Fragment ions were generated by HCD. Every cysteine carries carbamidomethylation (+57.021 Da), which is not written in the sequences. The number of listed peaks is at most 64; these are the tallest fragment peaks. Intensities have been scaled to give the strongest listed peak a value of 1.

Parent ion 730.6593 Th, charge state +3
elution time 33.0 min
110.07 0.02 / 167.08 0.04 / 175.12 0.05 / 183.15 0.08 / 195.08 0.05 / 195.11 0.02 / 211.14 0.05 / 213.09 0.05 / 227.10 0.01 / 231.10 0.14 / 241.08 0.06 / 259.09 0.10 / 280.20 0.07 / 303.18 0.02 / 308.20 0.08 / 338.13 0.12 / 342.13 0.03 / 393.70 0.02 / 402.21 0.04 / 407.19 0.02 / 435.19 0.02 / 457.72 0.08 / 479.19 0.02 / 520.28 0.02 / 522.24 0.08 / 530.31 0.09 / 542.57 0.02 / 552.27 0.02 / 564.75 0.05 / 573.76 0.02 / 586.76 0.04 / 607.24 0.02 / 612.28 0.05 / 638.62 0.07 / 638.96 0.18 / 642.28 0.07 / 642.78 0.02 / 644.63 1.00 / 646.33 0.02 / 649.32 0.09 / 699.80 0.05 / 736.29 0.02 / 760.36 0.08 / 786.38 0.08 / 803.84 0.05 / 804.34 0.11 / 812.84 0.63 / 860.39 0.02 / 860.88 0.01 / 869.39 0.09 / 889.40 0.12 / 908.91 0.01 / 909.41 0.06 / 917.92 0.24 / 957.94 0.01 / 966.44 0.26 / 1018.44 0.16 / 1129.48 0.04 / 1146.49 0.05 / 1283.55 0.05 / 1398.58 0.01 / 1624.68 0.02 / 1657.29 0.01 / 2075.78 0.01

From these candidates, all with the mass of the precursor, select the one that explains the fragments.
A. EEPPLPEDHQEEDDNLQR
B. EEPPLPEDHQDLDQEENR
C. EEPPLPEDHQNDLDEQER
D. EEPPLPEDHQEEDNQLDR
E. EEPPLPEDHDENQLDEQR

(A)
Ion matches (b and y): 19 for A, 15 for B, 15 for C, 17 for D and 14 for E.

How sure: 0.99
Peaks accounted for: Imm-H (110.07); y1 (175.12); internal PL-CO (183.15); internal PP (195.11); internal PL (211.14); internal EP (227.10); a2 (231.10); b2-H2O (241.08); b2 (259.09); y2 (303.18); internal PPL (308.20); b3-H2O (338.13); internal PED (342.13); b4-H2O (435.19); internal PEDH (479.19); y4 (530.31); internal PLPED (552.27); y9-H2O++ (564.75); y9++ (573.76); b10++ (586.76); internal PEDHQ (607.24); y15+++ (612.28); y10++ (642.28); b11-NH3++ (642.78); y16+++ (644.63); internal PPLPED (649.32); y11++ (699.80); internal PEDHQE (736.29); y6 (760.36); y13-H2O++ (803.84); y13-NH3++ (804.34); y13++ (812.84); y14-H2O++ (860.39); y14-NH3++ (860.88); y14++ (869.39); y7 (889.40); y15-H2O++ (908.91); y15-NH3++ (909.41); y15++ (917.92); y16-NH3++ (957.94); y16++ (966.44); y8 (1018.44); y9-NH3 (1129.48); y9 (1146.49); y10 (1283.55); y11 (1398.58); y13 (1624.68)